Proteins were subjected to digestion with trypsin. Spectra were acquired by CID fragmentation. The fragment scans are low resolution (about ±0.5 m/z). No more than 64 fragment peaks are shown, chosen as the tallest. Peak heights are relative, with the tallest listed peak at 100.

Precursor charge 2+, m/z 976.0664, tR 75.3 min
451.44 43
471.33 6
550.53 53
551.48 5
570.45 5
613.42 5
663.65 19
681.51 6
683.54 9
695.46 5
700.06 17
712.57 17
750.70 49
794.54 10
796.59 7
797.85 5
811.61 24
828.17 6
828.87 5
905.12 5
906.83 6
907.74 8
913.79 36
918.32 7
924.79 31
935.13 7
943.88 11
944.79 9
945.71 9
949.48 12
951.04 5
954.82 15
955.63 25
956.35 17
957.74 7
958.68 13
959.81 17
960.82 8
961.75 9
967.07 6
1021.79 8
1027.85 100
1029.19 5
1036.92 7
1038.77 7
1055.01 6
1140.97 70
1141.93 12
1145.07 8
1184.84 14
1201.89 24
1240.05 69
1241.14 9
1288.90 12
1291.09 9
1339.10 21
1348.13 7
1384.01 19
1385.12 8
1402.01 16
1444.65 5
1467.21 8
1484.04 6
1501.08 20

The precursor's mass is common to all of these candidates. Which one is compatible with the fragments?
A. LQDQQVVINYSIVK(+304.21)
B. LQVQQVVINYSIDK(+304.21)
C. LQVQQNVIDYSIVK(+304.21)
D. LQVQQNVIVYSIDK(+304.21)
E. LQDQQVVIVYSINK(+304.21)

Answer: A (LQDQQVVINYSIVK(+304.21)).

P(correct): 99%
Peak annotations: 451.44 = y1, 550.53 = y2, 663.65 = y3, 750.70 = y4, 913.79 = y5, 1027.85 = y6, 1140.97 = y7, 1240.05 = y8, 1339.10 = y9, 1467.21 = y10, 613.42 = b5, 712.57 = b6, 811.61 = b7, 924.79 = b8, 1038.77 = b9, 1201.89 = b10, 1288.90 = b11, 1402.01 = b12, 1501.08 = b13, 695.46 = b6-NH3, 794.54 = b7-NH3, 906.83 = b8-H2O, 907.74 = b8-NH3, 1021.79 = b9-NH3, 1184.84 = b10-NH3, 1384.01 = b12-H2O, 1484.04 = b13-NH3, 551.48 = y2 isotope, 1141.93 = y7 isotope, 1241.14 = y8 isotope, 1385.12 = b12-H2O isotope